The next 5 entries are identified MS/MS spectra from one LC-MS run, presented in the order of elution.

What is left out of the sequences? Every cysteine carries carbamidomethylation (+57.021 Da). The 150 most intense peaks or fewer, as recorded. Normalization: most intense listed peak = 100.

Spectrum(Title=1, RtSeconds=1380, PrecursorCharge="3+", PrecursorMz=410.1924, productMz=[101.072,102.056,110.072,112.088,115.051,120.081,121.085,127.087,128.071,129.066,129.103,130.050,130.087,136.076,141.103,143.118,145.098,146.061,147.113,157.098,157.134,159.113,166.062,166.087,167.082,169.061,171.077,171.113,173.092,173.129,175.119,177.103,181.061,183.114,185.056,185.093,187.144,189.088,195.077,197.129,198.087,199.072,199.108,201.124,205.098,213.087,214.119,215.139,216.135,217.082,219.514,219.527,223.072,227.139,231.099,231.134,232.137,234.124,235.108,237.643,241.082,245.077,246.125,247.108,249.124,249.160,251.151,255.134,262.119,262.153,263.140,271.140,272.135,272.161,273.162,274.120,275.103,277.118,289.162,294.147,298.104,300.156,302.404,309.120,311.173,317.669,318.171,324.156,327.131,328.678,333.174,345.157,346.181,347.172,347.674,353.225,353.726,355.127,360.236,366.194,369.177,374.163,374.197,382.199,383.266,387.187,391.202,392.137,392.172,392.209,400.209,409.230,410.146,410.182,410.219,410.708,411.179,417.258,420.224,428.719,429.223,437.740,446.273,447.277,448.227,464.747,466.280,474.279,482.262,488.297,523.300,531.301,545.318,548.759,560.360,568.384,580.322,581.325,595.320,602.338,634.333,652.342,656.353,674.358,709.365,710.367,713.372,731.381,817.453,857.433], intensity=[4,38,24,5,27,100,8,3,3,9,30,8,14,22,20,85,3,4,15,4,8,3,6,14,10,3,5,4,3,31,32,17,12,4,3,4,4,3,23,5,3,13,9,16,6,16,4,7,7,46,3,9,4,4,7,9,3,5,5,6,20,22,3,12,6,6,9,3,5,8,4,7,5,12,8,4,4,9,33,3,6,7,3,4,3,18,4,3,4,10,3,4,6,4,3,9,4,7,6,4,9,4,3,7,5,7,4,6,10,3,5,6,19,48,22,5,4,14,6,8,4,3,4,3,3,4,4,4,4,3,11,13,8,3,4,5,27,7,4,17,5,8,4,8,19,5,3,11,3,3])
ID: EEGGFEYK(+114.04)R
Estimated confidence: 99%
Peak labels:
y1	175.119
y2	417.258
y3	580.322
y4	709.365
y5^2+	428.719
y4-H2O^2+	346.181
y6-H2O^2+	448.227
b2-H2O	241.082
b3-H2O	298.104
b4-H2O	355.127
a1	102.056
a2	231.099
internal GGF	262.119
imm(R-NH3)	112.088
imm(F)	120.081
imm(Y)	136.076
imm(F) 13C	121.085
y5^2+ 13C	429.223
y3 13C	581.325
y4 13C	710.367

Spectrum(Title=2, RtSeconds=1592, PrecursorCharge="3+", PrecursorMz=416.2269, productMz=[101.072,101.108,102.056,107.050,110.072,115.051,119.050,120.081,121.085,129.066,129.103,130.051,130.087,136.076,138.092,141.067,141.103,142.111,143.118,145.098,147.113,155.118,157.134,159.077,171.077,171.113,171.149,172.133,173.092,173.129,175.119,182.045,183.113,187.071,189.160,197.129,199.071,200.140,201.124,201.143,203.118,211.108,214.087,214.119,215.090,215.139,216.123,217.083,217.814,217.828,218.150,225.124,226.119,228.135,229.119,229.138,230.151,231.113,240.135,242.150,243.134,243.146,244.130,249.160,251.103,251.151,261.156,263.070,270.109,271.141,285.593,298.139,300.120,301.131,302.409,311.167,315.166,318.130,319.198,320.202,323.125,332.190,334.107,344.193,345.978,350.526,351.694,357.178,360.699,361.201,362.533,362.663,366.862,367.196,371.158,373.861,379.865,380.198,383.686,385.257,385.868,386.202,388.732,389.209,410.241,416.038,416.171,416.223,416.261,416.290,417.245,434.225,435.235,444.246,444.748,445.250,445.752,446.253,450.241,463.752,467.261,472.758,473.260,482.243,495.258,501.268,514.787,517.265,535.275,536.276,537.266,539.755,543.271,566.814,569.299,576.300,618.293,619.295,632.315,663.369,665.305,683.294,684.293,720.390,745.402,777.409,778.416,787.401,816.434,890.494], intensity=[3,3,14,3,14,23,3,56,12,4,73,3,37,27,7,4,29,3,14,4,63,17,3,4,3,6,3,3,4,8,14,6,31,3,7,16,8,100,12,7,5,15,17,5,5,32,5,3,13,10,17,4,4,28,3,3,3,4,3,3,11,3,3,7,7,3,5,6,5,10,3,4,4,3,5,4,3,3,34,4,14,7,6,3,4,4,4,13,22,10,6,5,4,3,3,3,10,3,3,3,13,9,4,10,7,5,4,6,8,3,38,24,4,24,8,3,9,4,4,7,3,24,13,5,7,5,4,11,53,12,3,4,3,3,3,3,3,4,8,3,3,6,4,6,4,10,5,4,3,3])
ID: NLEIK(+114.04)TDTAK
Estimated confidence: 99%
Peak labels:
y1	147.113
y2	218.150
y3	319.198
y4	434.225
y5	535.275
y6	777.409
y6^2+	389.209
y7	890.494
y7^2+	445.752
y9^2+	566.814
b2	228.135
b3	357.178
y1-H2O	129.103
y1-NH3	130.087
y2-NH3	201.124
y5-H2O	517.265
y8-H2O^2+	501.268
b2-NH3	211.108
a2	200.140
internal TDT-H2O	300.120
internal TDT	318.130
imm(K)	101.108
imm(E)	102.056
a2 13C	201.143
b2 13C	229.138
y3 13C	320.202
y7^2+ 13C	446.253
y5 13C	536.276
y6 13C	778.416
Another precursor seems to contribute: VADM(+15.99)ALHYANK, charge 3, m/z 416.87; its peaks: b2 171.113, y2 261.156, y4 495.258, y5 632.315, y6 745.402, y7 816.434

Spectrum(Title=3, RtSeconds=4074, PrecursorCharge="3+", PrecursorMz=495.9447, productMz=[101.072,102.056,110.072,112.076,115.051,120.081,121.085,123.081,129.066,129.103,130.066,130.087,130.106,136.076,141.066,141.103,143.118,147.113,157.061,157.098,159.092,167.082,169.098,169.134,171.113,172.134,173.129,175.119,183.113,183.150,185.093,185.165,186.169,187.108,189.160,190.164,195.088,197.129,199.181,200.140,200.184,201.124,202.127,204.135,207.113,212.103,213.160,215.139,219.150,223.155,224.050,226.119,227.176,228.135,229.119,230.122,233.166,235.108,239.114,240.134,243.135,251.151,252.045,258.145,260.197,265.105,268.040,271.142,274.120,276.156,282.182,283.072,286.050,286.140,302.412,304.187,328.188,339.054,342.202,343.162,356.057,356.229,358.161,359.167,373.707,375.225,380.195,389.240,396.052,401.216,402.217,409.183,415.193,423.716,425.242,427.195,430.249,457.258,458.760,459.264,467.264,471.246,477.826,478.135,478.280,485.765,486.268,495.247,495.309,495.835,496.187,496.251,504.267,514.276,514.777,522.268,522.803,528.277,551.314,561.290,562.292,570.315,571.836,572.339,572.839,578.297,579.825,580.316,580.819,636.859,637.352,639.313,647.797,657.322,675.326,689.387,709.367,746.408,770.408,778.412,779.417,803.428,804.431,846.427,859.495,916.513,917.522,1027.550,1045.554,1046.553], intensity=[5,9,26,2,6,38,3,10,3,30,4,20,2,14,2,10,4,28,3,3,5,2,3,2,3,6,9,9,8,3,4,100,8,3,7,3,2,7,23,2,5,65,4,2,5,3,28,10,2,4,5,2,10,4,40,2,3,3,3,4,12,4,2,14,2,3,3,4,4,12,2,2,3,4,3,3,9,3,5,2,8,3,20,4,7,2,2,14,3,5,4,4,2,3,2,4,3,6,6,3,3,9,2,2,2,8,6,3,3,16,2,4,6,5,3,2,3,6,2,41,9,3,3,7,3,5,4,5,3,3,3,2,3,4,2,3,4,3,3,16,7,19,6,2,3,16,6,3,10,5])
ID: VLDLELK(+114.04)GDIEK
Estimated confidence: 99%
Peak labels:
y1	147.113
y2	276.156
y3	389.240
y4	504.267
y5	561.290
y6	803.428
y7	916.513
y7^2+	458.760
y8	1045.554
y9^2+	579.825
b2	213.160
b3	328.188
b5	570.315
y1-H2O	129.103
y1-NH3	130.087
y2-H2O	258.145
y8-H2O	1027.550
y8-H2O^2+	514.276
a2	185.165
internal GDI	286.140
internal LDL	342.202
internal DLE	358.161
internal K(+114.04)GD	415.193
internal LDLE	471.246
internal LK(+114.04)GD	528.277
imm(E)	102.056
y1-H2O 13C	130.106
a2 13C	186.169
internal DLE 13C	359.167
y7^2+ 13C	459.264
y8-H2O^2+ 13C	514.777
y5 13C	562.292
y6 13C	804.431
y7 13C	917.522
y8 13C	1046.553

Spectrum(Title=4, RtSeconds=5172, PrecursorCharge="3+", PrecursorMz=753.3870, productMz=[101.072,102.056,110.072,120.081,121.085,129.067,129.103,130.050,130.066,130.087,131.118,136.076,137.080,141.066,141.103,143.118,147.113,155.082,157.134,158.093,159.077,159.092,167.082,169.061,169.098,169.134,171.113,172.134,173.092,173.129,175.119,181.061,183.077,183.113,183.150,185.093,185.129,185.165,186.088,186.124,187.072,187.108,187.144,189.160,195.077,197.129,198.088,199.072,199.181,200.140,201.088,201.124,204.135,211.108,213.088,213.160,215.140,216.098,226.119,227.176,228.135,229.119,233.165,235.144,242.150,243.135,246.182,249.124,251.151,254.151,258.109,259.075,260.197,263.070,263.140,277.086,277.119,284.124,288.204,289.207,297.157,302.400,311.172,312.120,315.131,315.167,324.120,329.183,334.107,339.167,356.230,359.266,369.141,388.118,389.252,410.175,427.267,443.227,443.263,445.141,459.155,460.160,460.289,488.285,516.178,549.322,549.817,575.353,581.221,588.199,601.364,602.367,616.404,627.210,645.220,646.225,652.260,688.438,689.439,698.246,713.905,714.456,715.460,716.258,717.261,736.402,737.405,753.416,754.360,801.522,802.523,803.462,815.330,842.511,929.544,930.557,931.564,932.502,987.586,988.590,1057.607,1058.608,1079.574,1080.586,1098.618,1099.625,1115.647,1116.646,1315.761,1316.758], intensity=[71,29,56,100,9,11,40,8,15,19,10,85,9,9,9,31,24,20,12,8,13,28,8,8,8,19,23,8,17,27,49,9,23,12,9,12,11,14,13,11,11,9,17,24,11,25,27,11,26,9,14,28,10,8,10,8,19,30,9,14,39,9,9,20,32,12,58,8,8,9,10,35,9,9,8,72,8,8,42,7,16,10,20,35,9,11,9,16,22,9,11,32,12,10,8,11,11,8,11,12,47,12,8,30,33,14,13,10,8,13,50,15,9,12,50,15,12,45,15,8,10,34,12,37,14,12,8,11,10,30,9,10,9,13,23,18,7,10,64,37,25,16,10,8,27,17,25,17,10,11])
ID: VYM(+15.99)VGK(+114.04)ANSVFEDLSVTLR
Estimated confidence: 90%
Peak labels:
y1	175.119
y2	288.204
y3	389.252
y5	575.353
y6	688.438
y7	803.462
y8	932.502
y9	1079.574
b2	263.140
b3	410.175
y1-NH3	158.093
y3-H2O^2+	186.124
a2	235.144
imm(E)	102.056
imm(F)	120.081
imm(Y)	136.076
imm(F) 13C	121.085
imm(Y) 13C	137.080
y2 13C	289.207
y6 13C	689.439
y9 13C	1080.586

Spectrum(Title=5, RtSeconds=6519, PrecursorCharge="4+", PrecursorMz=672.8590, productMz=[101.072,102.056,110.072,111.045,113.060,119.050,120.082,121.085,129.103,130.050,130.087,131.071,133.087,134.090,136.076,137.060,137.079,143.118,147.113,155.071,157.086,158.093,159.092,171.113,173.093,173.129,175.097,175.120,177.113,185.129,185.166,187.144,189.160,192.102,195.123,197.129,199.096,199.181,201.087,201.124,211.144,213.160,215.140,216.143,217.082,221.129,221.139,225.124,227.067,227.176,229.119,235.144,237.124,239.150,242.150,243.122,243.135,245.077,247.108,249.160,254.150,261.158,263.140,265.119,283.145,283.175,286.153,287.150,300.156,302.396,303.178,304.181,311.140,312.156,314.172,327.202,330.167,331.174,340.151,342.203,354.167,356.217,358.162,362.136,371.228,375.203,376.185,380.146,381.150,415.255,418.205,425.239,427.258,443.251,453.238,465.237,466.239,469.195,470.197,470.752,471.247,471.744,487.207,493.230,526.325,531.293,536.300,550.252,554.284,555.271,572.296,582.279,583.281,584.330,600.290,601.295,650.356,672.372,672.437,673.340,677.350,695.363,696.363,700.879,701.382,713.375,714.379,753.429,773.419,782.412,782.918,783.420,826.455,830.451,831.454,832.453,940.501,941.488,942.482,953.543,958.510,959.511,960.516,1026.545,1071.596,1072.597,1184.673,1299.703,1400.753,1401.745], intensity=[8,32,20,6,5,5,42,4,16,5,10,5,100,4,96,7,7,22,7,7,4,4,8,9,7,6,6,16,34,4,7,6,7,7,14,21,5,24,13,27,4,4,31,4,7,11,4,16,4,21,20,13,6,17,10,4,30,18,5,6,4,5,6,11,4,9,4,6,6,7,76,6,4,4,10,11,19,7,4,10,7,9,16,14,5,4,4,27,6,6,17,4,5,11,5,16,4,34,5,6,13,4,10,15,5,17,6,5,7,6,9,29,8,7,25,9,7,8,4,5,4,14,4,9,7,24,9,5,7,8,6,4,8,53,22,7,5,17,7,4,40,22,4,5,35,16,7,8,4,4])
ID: ELEDLIIEAVYTDIIQGK(+114.04)LDQR
Estimated confidence: 99%
Peak labels:
y1	175.120
y2	303.178
y3	418.205
y4	531.293
y6	830.451
y7	958.510
y8	1071.596
y8^2+	536.300
y9	1184.673
y10	1299.703
y10^2+	650.356
y11	1400.753
y11^2+	700.879
y12^2+	782.412
b2	243.135
b4	487.207
b5	600.290
b6	713.375
b7	826.455
b9	1026.545
y1-NH3	158.093
y2-NH3	286.153
y7-H2O	940.501
y7-NH3	941.488
y7-H2O^2+	470.752
y7-NH3^2+	471.247
y9-NH3^2+	584.330
b2-H2O	225.124
b3-H2O	354.167
b4-H2O	469.195
b5-H2O	582.279
b6-H2O	695.363
a1	102.056
a2	215.140
a5	572.296
internal AV-CO	143.118
internal AV	171.113
internal EA-CO	173.093
internal LI-CO	199.181
internal EA	201.087
internal DL-CO	201.124
internal TD	217.082
internal ED-H2O	227.067
internal LI	227.176
internal DL	229.119
internal VY-CO	235.144
internal YT-CO	237.124
internal IQ	242.150
internal ED	245.077
internal YT-H2O	247.108
internal VY	263.140
internal YT	265.119
internal EAV	300.156
internal TDI-H2O	312.156
internal IEA	314.172
internal TDI	330.167
internal LED-H2O	340.151
internal DLI	342.203
internal IIE	356.217
internal LED	358.162
internal YTD-H2O	362.136
internal YTD	380.146
internal IIEA	427.258
internal TDII	443.251
internal YTDI	493.230
imm(Q)	101.072
imm(Y)	136.076
imm(Y) 13C	137.079
a2 13C	216.143
y2 13C	304.181
internal YTD 13C	381.150
b4-H2O 13C	470.197
y7-NH3^2+ 13C	471.744
b5-H2O 13C	583.281
b5 13C	601.295
b6-H2O 13C	696.363
y11^2+ 13C	701.382
b6 13C	714.379
y12^2+ 13C	782.918
y12^2+ 13C2	783.420
y6 13C	831.454
y6 13C2	832.453
y7 13C	959.511
y7 13C2	960.516
y8 13C	1072.597
y11 13C	1401.745

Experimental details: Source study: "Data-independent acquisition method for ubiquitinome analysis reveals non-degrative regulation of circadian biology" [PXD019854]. Species: Homo sapiens. Sample details: strain: U2OS; material: cells; treatment: MG132 (proteasome inhibitor); dose: 10 µM; time: 4 h; medium: DMEM with 10% fetal bovine serum; extract: diGly (K-ε-GG) antibody enrichment; fraction: pool P1. Digested with trypsin. Tandem mass spectra were obtained on Q Exactive by means of HCD fragmentation.